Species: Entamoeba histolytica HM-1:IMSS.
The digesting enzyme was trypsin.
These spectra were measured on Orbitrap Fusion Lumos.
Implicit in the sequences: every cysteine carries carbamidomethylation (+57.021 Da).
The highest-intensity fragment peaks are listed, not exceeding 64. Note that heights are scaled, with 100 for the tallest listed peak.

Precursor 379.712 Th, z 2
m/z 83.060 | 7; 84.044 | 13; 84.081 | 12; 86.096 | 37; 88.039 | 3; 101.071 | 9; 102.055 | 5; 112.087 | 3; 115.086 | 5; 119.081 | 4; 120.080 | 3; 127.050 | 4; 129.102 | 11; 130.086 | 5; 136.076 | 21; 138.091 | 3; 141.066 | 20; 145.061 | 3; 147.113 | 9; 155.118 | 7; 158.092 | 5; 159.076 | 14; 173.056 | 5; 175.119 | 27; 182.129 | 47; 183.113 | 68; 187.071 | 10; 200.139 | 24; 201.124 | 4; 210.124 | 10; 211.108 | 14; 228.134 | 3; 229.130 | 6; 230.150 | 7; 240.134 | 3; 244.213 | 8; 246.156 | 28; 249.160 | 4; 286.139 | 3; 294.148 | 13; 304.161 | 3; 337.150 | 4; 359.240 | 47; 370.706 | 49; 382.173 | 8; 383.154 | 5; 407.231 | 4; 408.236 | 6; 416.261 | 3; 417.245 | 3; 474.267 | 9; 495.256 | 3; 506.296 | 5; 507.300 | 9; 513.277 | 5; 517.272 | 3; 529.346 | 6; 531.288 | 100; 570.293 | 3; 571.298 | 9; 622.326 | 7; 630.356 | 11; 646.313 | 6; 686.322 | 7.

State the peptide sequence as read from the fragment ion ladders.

The neutral mass calculated from the precursor m/z 379.712 and charge 2+ is 757.409 Da.

y series, C-terminal end first, starting from the mass of water plus a proton (19.018):
y1 175.119: +156.101 = R
y2 246.156: +71.037 = A
y3 359.240: +113.084 = L/I
y4 474.267: +115.027 = D
y5 531.288: +57.021 = G
y6 630.356: +99.068 = V
MH+ - last y ion: 128.06 = Q

The assignment is QVGDIAR, and calculation gives its mass as 757.408 Da. Caveat: nothing in these steps tells L from I.

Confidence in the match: confident
Assigned peaks: y1 = 175.119; y2 = 246.156; y3 = 359.240; y4 = 474.267; y5 = 531.288; y6 = 630.356; b2 = 228.134; y1-NH3 = 158.092; y2-NH3 = 229.130; b2-H2O = 210.124; b2-NH3 = 211.108; b4-H2O = 382.173; b4-NH3 = 383.154; b5-H2O = 495.256; a1 = 101.071; a2 = 200.139; p-H2O++ = 370.706; internal GD-CO = 145.061; internal GD = 173.056; internal GDI = 286.139; Imm-Q-NH3 = 84.044; Imm-L/I = 86.096; Imm-D = 88.039; Imm-R-NH3 = 112.087